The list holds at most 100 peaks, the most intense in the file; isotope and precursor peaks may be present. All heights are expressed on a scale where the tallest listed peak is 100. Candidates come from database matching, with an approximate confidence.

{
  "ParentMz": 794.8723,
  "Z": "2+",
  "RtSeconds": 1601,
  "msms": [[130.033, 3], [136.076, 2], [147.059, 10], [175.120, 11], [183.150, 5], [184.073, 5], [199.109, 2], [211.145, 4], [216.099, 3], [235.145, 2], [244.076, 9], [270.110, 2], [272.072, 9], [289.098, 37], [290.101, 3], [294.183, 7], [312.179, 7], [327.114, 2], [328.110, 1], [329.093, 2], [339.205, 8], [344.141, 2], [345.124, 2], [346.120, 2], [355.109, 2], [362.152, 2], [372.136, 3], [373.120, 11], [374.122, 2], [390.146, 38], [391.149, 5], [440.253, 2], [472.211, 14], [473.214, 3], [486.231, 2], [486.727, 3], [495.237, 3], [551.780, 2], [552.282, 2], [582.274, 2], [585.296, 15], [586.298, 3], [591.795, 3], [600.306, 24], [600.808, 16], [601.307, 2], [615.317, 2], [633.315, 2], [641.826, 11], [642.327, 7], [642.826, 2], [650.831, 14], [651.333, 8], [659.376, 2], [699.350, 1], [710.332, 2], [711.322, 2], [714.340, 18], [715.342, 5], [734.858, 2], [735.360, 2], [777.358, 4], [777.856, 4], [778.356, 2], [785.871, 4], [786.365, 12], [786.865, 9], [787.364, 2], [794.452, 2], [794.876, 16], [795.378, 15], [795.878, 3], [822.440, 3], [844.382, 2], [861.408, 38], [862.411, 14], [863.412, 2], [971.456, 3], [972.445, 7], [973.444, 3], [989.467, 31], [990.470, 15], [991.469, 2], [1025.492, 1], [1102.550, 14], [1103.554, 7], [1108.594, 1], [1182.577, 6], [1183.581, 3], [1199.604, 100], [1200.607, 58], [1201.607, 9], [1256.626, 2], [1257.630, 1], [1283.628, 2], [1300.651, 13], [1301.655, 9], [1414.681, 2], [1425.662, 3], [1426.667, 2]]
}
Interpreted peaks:
- 175.120: y1+ +R
- 312.179: y2+ +H
- 472.211: y3+ +C(+57.02)
- 585.296: y4+ +L
- 714.340: y5+ +E
- 861.408: y6+ +F
- 989.467: y7+ +Q
- 495.237: y7++
- 1102.550: y8+ +L
- 551.780: y8++
- 1199.604: y9+ +P
- 600.306: y9++
- 1300.651: y10+ +T
- 650.831: y10++
- 289.098: b2+ +C(+71.04)N
- 390.146: b3+ +T
- 844.382: y6-NH3+
- 971.456: y7-H2O+
- 972.445: y7-NH3+
- 486.231: y7-H2O++
- 486.727: y7-NH3++
- 1182.577: y9-NH3+
- 591.795: y9-NH3++
- 1283.628: y10-NH3+
- 641.826: y10-H2O++
- 272.072: b2-NH3+
- 372.136: b3-H2O+
- 373.120: b3-NH3+
- 582.274: b5-H2O+
- 710.332: b6-H2O+
- 711.322: b6-NH3+
- 147.059: a1+
- 362.152: a3+
- 785.871: prec-H2O++
- 786.365: prec-NH3++
- 794.876: prec++
- 183.150: internal PL-CO
- 199.109: internal TP
- 211.145: internal PL
- 216.099: internal NT
- 339.205: internal PLQ
- 440.253: internal TPLQ
- 615.317: internal PLQFE
- 290.101: b2+ isotope
- 374.122: b3-NH3+ isotope
- 391.149: b3+ isotope
- 473.214: y3+ isotope
- 552.282: y8++ isotope
- 586.298: y4+ isotope
- 600.808: y9++ isotope
- 601.307: y9++ 2nd isotope
- 642.327: y10-H2O++ isotope
- 642.826: y10-H2O++ 2nd isotope
- 651.333: y10++ isotope
- 715.342: y5+ isotope
- 786.865: prec-NH3++ isotope
- 787.364: prec-NH3++ 2nd isotope
- 795.378: prec++ isotope
- 795.878: prec++ 2nd isotope
- 862.411: y6+ isotope
- 863.412: y6+ 2nd isotope
- 973.444: y7-NH3+ isotope
- 990.470: y7+ isotope
- 991.469: y7+ 2nd isotope
- 1103.554: y8+ isotope
- 1183.581: y9-NH3+ isotope
- 1200.607: y9+ isotope
- 1201.607: y9+ 2nd isotope
- 1301.655: y10+ isotope
Possible identities:
- C(+71.04)NTPLQFELC(+57.02)HR (70%)
Neutral mass: 1587.730 Da

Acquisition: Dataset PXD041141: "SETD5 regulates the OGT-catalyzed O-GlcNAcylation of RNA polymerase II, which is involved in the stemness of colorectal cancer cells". Organism of origin: Homo sapiens. Sample details: strain: HEK293T; material: cells, anti-FLAG immunoprecipitate (SETD5 gel band); genotype: Flag-SETD5 and OGT overexpression; treatment: Thiamet-G (OGA inhibitor); extract: anti-FLAG immunoprecipitation, in-gel tryptic digest. The digesting enzyme was trypsin. MS/MS on Orbitrap Fusion Lumos, fragmentation by HCD.